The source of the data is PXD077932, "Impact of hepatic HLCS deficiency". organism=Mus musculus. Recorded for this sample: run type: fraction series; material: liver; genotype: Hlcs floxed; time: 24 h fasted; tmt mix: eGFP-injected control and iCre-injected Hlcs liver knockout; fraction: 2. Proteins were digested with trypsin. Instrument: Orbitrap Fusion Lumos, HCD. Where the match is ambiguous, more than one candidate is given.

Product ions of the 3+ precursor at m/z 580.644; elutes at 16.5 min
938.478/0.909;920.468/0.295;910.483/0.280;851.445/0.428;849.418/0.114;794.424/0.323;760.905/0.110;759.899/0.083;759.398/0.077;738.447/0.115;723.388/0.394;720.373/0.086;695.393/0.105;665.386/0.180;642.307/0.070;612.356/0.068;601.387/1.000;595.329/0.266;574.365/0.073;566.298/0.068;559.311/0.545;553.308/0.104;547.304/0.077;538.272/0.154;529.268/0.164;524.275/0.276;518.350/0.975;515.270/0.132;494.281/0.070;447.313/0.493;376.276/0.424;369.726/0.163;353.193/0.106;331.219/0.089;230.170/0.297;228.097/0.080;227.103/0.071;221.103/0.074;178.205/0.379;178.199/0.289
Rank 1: [+229.1629]-TYTQAGSHM[+15.9949]AAK[+229.1629]
Chance of being right: 0.99
Modifications: a TMT 6/10/11-plex tag on the N-terminus, oxidation on M9 and a TMT 6/10/11-plex tag on K12
Elemental formula: C69[13C]8H124N18[15N]2O23S
Explained intensity: 75%
Cleavages seen: 11 of 11
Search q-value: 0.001
Protein: Catalase (Cat, P24270)
Residues: 511-522
Specificity: one end was not made by the enzyme
Order not shown by the fragments: none
Interpreted peaks:
ion	m/z
y1	376.276
y2	447.313
y3	518.350
y4	665.386
b1	331.219
b2	494.281
b3	595.329
b4	723.388
b5	794.424
b6	851.445
b7	938.478
b8++	538.272
y4-CH4SO	601.387
y5-CH4SO	738.447
b7-H2O	920.468
b8-H2O++	529.268
a4	695.393
a7	910.483
parent-CH4SO+++	559.311
intact tag	230.170